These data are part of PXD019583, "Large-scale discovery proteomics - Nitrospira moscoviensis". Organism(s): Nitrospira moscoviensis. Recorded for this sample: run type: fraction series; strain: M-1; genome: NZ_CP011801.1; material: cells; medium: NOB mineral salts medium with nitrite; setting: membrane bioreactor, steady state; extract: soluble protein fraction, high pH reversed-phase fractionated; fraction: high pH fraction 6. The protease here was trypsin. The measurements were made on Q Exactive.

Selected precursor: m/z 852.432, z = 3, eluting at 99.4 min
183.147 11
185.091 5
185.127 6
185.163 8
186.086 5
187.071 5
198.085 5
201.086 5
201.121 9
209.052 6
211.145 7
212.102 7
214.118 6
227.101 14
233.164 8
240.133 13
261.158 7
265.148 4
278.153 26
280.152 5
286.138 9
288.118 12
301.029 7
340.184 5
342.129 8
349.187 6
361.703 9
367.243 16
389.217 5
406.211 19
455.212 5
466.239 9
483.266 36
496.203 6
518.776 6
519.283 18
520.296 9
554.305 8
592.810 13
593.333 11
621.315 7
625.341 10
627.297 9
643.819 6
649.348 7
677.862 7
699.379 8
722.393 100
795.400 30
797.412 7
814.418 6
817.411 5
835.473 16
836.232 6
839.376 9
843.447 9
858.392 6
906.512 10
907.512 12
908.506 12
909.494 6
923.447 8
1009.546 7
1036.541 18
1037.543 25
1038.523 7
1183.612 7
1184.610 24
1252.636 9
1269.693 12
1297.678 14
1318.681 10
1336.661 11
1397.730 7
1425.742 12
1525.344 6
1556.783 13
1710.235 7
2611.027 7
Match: TADPEITEFISVGGTMALPAAPPNR, probability 90%
Modifications: none | Calculated monoisotopic mass: 2554.2737 Da | Bonds covered: 10 of 24 | Protein match: Toluene transporter subunit: ATP-binding component of ABC superfamily (yrbF, A0A0K2G874) | Protein's organism: Nitrospira moscoviensis | Measured neutral mass: 2554.274 Da
Assigned peaks: internal-VGG = 214.118; internal-PAA = 240.133; b3 = 288.118; internal-PEI = 340.184; internal-DPE = 342.129; y7 2+ = 361.703; internal-DPEI = 455.212; y4-NH3 = 466.239; y4 = 483.266; b5-H2O = 496.203; y10 2+ = 519.283; y5 = 554.305; y6 = 625.341; b6 = 627.297; y7 = 722.393; y8 = 835.473; b8-H2O = 839.376; y9 = 906.512; y10 = 1037.543; y13 = 1252.636